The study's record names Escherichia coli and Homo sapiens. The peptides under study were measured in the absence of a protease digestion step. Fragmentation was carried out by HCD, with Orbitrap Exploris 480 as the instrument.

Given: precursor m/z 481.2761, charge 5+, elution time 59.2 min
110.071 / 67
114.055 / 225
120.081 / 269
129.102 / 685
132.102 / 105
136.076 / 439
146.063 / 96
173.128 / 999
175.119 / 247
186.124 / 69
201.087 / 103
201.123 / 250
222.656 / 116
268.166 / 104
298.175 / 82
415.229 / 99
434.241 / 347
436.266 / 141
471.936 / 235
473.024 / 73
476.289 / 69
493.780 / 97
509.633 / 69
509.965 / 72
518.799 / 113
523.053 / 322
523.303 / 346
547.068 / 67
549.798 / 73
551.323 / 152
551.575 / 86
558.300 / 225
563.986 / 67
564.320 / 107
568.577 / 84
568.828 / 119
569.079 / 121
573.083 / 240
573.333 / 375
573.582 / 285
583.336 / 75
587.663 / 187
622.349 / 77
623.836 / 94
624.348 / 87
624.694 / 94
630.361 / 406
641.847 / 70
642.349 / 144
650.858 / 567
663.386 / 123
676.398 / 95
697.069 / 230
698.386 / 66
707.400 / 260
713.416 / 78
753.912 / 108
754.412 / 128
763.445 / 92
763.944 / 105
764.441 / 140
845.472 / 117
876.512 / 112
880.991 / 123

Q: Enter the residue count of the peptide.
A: Its length is 21 residues.

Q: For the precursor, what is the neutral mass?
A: The calculation (m/z − 1.00728) × 5 returns 2401.344 Da.

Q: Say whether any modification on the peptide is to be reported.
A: Yes. Modification(s): acetylation on the N-terminus.

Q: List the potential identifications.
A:
  (+42.01)-ASLTVKAYLLGKEDAAREIRR, probability 99%

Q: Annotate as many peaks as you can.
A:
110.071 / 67 ?
114.055 / 225 b1
120.081 / 269 ?
129.102 / 685 ?
132.102 / 105 ?
136.076 / 439 Imm-Y
146.063 / 96 ?
173.128 / 999 SL-CO internal
175.119 / 247 y1
186.124 / 69 GK internal
201.087 / 103 b2
201.123 / 250 SL internal
222.656 / 116 y3^2
268.166 / 104 ?
298.175 / 82 ?
415.229 / 99 y10^3
434.241 / 347 y11^3
436.266 / 141 y7^2
471.936 / 235 y12^3
473.024 / 73 ?
476.289 / 69 KAYL internal
493.780 / 97 y8^2
509.633 / 69 y13^3
509.965 / 72 y13^3+i
518.799 / 113 ?
523.053 / 322 ?
523.303 / 346 ?
547.068 / 67 ?
549.798 / 73 ?
551.323 / 152 ?
551.575 / 86 ?
558.300 / 225 y9^2
563.986 / 67 y14^3
564.320 / 107 y14^3+i
568.577 / 84 ?
568.828 / 119 ?
569.079 / 121 ?
573.083 / 240 ?
573.333 / 375 ?
573.582 / 285 ?
583.336 / 75 ?
587.663 / 187 y15^3
622.349 / 77 y10^2
623.836 / 94 ?
624.348 / 87 ?
624.694 / 94 ?
630.361 / 406 y16^3
641.847 / 70 y11-H2O^2
642.349 / 144 y11-NH3^2
650.858 / 567 y11^2
663.386 / 123 y17^3
676.398 / 95 ?
697.069 / 230 y18^3
698.386 / 66 ?
707.400 / 260 y12^2
713.416 / 78 b7
753.912 / 108 ?
754.412 / 128 ?
763.445 / 92 ?
763.944 / 105 y13^2
764.441 / 140 y13^2+i
845.472 / 117 y14^2
876.512 / 112 ?
880.991 / 123 y15^2

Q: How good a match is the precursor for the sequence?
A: The calculated value is m/z 481.2761, and the resulting error is 0.0 ppm.

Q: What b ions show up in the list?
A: b1, b2 and b7.

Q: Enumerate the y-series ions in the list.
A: y1, y3, y7, y8, y9, y10, y11, y12, y13, y14, y15, y16, y17 and y18.

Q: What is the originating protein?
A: Sequestosome-1 (SQSTM1, Q13501, Homo sapiens), residues 2 to 22.